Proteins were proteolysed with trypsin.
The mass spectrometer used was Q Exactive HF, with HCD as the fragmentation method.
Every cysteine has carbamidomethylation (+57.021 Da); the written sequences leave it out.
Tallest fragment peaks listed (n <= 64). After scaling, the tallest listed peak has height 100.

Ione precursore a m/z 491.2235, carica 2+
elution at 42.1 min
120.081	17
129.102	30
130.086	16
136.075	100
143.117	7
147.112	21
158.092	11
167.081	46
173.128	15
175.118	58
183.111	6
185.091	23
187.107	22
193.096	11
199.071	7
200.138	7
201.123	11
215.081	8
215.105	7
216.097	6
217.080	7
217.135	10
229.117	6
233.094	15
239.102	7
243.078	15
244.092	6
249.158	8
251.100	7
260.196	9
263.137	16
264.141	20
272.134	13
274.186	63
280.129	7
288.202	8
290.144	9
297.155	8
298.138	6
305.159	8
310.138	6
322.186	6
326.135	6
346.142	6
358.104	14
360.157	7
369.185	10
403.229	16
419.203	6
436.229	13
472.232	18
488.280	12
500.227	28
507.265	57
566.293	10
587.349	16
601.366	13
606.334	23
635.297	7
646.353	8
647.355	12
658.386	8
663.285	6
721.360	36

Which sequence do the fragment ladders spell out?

Given a precursor m/z of 491.2235 and a charge of 2+, the neutral mass equals 980.432 Da.

y ladder (C-terminus first), start = water + proton (19.018):
y1 175.118: +156.100 = R
y2 322.186: +147.068 = F
y3 436.229: +114.043 = N
y4 507.265: +71.036 = A
y5 606.334: +99.069 = V
y6 721.360: +115.026 = D
What remains between the final y ion and the whole peptide (MH+)? 260.08 = possibly E + M (order not shown)

Partial sequence: [260.08 Da]DVANFR.

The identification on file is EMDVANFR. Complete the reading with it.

260.08 = EM (calculated 260.083)
Calculated mass 980.439 Da; observed 980.432 Da.

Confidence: 0.99
Ion assignments:
y1	175.118
y4	507.265
y6	721.360
y5	606.334
imm(F)	120.081
a2	233.094
b2-H2O	243.078
b3-H2O	358.104
y3	436.229
y1-NH3	158.092
y2-NH3	305.159
internal-MDV	346.142
y2	322.186
y3-NH3	419.203